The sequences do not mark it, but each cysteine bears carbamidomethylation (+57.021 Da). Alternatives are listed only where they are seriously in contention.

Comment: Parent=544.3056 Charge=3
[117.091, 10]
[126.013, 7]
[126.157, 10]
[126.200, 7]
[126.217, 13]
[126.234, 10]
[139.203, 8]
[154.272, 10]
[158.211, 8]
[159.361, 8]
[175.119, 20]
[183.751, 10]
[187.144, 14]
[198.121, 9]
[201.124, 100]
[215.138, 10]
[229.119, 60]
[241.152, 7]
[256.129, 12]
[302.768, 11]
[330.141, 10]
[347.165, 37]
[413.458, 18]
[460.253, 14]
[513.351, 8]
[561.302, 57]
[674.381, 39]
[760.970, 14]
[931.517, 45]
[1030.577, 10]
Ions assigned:
| m/z | ion |
|---|---|
| 175.119 | y1 |
| 347.165 | y3 |
| 460.253 | y4 |
| 561.302 | y5 |
| 674.381 | y6 |
| 931.517 | y9 |
| 1030.577 | y10 |
| 229.119 | b2 |
| 330.141 | y3-NH3 |
| 201.124 | a2 |
| 187.144 | LT-CO internal |
| 215.138 | LT internal |
ID: DLVSSVVSGLLTIGDR
Confidence: confident
Modified residues: none; Molecular formula: C70H123N19O25; Theoretical neutral mass: 1629.8938 Da; Precursor error: +0.7 ppm; Share of listed intensity explained: 70%; Bonds covered: 8 of 15; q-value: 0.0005; Observed mass: 1629.895 Da

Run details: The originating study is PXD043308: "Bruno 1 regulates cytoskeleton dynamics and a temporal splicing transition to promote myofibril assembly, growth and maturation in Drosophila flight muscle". The sample derives from Drosophila melanogaster. Sample conditions: material: flight muscle. Peptides were generated by digestion with trypsin. Note that the data were acquired on Q Exactive HF with HCD fragmentation.